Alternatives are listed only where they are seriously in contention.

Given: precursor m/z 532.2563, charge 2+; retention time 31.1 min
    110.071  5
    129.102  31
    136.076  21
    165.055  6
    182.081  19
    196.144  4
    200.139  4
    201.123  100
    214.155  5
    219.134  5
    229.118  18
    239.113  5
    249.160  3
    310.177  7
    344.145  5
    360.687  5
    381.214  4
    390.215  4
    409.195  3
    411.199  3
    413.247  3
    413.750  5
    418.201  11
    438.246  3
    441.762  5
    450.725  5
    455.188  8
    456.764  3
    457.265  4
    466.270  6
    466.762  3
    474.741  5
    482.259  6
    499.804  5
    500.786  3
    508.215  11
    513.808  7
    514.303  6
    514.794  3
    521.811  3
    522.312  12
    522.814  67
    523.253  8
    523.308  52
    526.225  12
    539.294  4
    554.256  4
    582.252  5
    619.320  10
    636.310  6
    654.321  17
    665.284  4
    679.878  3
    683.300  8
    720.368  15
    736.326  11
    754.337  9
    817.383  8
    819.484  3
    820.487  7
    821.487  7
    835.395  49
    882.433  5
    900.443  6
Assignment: DIDTHTAKY (prob. 99%)
PTMs: none
Chemical formula: C46H70N12O17
Calculated mass: 1062.4982 Da
Mass error: -0.1 ppm
Intensity explained: 53%
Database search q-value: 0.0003
Protein: Carbonic anhydrase 2 (CA2, P00918)
Neutral mass: 1062.498 Da
Order not fixed by the main ion series: none
Annotation:
    110.071  5 = immonium H
    129.102  31 = n/a
    136.076  21 = immonium Y
    165.055  6 = n/a
    182.081  19 = y_1
    196.144  4 = n/a
    200.139  4 = int. AK
    201.123  100 = a_2
    214.155  5 = n/a
    219.134  5 = n/a
    229.118  18 = b_2
    239.113  5 = int. TH
    249.160  3 = n/a
    310.177  7 = y_2
    344.145  5 = b_3
    360.687  5 = y_6(2+)
    381.214  4 = y_3
    390.215  4 = n/a
    409.195  3 = y_7-H2O(2+)
    411.199  3 = int. THTA
    413.247  3 = n/a
    413.750  5 = n/a
    418.201  11 = y_7(2+)
    438.246  3 = int. HTAK
    441.762  5 = n/a
    450.725  5 = n/a
    455.188  8 = int. DTHT
    456.764  3 = n/a
    457.265  4 = n/a
    466.270  6 = n/a
    466.762  3 = n/a
    474.741  5 = y_8(2+)
    482.259  6 = y_4
    499.804  5 = n/a
    500.786  3 = n/a
    508.215  11 = n/a
    513.808  7 = n/a
    514.303  6 = n/a
    514.794  3 = n/a
    521.811  3 = n/a
    522.312  12 = n/a
    522.814  67 = n/a
    523.253  8 = parent-H2O(2+)
    523.308  52 = n/a
    526.225  12 = n/a
    539.294  4 = n/a
    554.256  4 = a_5
    582.252  5 = b_5
    619.320  10 = y_5
    636.310  6 = n/a
    654.321  17 = n/a
    665.284  4 = b_6-H2O
    679.878  3 = n/a
    683.300  8 = b_6
    720.368  15 = y_6
    736.326  11 = b_7-H2O
    754.337  9 = b_7
    817.383  8 = y_7-H2O
    819.484  3 = n/a
    820.487  7 = n/a
    821.487  7 = n/a
    835.395  49 = y_7
    882.433  5 = b_8
    900.443  6 = n/a

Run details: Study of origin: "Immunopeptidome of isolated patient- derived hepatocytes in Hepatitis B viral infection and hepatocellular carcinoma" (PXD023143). The sample derives from Homo sapiens. Sample conditions: extract: HLA-I bound peptides (immunoprecipitation). Enzyme field: none; sample not digested. MS/MS on Orbitrap Fusion Lumos, fragmentation by HCD.